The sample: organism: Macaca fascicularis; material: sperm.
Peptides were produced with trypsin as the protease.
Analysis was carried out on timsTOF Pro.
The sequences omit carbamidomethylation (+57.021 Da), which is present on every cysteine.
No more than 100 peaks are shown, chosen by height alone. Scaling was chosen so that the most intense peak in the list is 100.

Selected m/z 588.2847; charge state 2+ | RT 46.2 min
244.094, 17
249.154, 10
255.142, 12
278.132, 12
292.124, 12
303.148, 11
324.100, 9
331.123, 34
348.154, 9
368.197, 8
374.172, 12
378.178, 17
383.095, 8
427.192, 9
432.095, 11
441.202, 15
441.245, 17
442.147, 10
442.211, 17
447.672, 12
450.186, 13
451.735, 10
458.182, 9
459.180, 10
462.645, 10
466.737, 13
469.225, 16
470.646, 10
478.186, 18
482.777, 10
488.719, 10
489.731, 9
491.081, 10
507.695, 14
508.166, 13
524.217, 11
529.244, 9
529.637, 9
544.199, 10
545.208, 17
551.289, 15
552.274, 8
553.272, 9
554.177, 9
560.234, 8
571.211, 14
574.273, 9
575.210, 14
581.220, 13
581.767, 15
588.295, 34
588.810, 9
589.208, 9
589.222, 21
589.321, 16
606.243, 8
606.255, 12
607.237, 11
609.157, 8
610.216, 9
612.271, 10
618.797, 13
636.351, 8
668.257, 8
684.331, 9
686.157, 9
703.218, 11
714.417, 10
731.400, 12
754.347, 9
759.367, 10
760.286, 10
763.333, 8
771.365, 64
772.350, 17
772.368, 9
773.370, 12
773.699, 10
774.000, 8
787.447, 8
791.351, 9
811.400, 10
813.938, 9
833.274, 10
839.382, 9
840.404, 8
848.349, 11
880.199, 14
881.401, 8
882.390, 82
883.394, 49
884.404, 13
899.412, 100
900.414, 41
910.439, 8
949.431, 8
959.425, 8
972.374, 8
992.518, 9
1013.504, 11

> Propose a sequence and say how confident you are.
YIQSDQFFK - confident

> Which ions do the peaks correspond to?
899.412: y7, 882.390: b7, 771.365: y6, 883.394: b7 M+1, 900.414: y7 M+1, 331.123: internal QSD, 478.186: internal SDQF, 441.245: y3, 441.202: y7-H2O++, 551.289: y4-H2O, 884.404: b7 M+2, 459.180: internal QSDQ, 249.154: a2, 684.331: y5, 772.368: y6 M+1, 881.401: y7-H2O, 552.274: y4-NH3

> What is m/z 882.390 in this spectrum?
Peak m/z 882.390 -> b7: the first 7 residues (YIQSDQF), charge 1+.

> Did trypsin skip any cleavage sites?
Zero.